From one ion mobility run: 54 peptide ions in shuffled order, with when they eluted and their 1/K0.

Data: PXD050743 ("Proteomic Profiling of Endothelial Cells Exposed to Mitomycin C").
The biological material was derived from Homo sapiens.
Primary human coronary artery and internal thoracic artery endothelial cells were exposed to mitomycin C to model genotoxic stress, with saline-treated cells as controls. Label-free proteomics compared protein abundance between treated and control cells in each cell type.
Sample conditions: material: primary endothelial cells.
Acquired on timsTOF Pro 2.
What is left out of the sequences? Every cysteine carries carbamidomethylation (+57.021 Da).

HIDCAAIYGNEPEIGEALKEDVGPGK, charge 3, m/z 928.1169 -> 1/K0 1.127, RT 38.7 min
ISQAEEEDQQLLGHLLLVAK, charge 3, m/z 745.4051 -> 1/K0 0.987, RT 56.5 min
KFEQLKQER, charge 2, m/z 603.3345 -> 1/K0 0.915, RT 7.5 min
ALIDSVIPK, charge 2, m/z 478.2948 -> 1/K0 0.839, RT 38.3 min
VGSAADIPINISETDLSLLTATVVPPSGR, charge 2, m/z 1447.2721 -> 1/K0 1.425, RT 62.1 min
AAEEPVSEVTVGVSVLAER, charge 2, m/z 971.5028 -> 1/K0 1.187, RT 49.0 min
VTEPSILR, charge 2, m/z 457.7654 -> 1/K0 0.808, RT 9.5 min
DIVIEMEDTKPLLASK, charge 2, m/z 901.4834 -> 1/K0 1.170, RT 44.8 min
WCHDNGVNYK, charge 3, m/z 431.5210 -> 1/K0 0.742, RT 9.7 min
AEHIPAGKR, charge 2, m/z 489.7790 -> 1/K0 0.833, RT 5.8 min
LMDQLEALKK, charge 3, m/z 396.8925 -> 1/K0 0.730, RT 25.5 min
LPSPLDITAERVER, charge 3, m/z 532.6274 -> 1/K0 0.806, RT 37.8 min
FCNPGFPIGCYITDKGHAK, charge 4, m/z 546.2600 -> 1/K0 0.821, RT 38.4 min
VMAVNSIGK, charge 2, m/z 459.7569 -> 1/K0 0.812, RT 16.4 min
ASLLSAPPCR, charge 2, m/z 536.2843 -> 1/K0 0.870, RT 21.5 min
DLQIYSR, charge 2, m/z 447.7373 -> 1/K0 0.804, RT 18.9 min
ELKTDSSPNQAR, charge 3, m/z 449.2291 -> 1/K0 0.785, RT 6.6 min
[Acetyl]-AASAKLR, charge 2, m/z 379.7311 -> 1/K0 0.750, RT 9.4 min
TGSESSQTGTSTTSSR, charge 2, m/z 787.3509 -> 1/K0 0.978, RT 5.5 min
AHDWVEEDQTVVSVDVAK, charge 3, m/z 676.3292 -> 1/K0 0.945, RT 33.3 min
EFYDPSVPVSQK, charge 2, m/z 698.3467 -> 1/K0 0.969, RT 26.5 min
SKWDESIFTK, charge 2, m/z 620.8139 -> 1/K0 0.927, RT 26.8 min
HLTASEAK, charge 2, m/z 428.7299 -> 1/K0 0.833, RT 5.3 min
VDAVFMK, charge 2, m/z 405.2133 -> 1/K0 0.744, RT 22.3 min
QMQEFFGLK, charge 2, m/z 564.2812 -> 1/K0 0.894, RT 39.5 min
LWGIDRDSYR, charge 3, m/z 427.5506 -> 1/K0 0.743, RT 25.9 min
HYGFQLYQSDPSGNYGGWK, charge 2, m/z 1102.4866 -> 1/K0 1.207, RT 36.9 min
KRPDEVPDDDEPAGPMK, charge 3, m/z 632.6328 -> 1/K0 0.785, RT 12.7 min
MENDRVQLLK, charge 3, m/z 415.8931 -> 1/K0 0.727, RT 18.2 min
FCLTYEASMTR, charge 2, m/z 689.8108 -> 1/K0 0.966, RT 33.4 min
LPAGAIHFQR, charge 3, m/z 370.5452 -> 1/K0 0.719, RT 21.1 min
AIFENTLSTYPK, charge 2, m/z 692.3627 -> 1/K0 1.001, RT 34.1 min
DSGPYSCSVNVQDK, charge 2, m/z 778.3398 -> 1/K0 1.019, RT 14.4 min
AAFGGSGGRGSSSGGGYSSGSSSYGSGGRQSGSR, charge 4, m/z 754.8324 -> 1/K0 0.980, RT 8.7 min
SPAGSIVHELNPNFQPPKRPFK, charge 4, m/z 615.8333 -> 1/K0 0.863, RT 34.4 min
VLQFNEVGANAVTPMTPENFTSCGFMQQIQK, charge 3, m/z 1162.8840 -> 1/K0 1.129, RT 57.7 min
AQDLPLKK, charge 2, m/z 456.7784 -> 1/K0 0.824, RT 10.5 min
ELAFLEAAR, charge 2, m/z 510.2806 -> 1/K0 0.851, RT 38.6 min
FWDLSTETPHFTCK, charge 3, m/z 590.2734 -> 1/K0 0.889, RT 41.6 min
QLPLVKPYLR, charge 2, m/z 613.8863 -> 1/K0 0.991, RT 32.8 min
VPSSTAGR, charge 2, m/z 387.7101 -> 1/K0 0.763, RT 5.6 min
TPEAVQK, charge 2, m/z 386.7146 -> 1/K0 0.760, RT 6.1 min
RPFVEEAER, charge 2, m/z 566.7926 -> 1/K0 0.903, RT 10.9 min
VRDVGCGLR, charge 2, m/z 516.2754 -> 1/K0 0.878, RT 9.0 min
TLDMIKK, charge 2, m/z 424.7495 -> 1/K0 0.791, RT 9.5 min
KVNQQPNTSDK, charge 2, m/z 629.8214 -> 1/K0 0.900, RT 5.2 min
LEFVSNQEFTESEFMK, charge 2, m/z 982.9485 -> 1/K0 1.154, RT 48.4 min
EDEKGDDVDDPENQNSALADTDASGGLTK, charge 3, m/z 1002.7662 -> 1/K0 1.038, RT 21.1 min
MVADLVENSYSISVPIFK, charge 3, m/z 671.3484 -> 1/K0 0.950, RT 58.9 min
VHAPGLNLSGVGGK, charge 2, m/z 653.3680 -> 1/K0 0.958, RT 24.5 min
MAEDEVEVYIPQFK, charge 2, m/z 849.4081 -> 1/K0 1.078, RT 50.1 min
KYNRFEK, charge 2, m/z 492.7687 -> 1/K0 0.842, RT 5.8 min
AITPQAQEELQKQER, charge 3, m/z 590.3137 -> 1/K0 0.876, RT 14.5 min
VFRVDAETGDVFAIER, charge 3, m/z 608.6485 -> 1/K0 0.917, RT 42.3 min